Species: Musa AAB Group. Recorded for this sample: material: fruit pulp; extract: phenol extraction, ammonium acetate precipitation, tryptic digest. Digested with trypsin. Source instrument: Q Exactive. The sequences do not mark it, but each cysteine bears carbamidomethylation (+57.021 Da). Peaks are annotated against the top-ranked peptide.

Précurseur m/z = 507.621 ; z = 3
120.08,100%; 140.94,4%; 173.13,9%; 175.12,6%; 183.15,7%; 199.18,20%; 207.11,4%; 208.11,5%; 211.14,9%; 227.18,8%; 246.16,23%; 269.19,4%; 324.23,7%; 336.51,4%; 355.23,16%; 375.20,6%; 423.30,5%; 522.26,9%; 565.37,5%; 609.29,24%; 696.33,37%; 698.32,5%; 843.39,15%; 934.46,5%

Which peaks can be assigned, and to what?
175.12 = y1, 246.16 = y2, 375.20 = y3, 522.26 = y4, 609.29 = y5, 696.33 = y6, 843.39 = y7, 227.18 = b2, 355.23 = b3, 565.37 = b5, 199.18 = a2, 183.15 = internal PI-28, 211.14 = internal PI, 324.23 = internal PII, 120.08 = imm. F

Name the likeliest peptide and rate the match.
LLQPIIFSSFEAR
Probability: 99%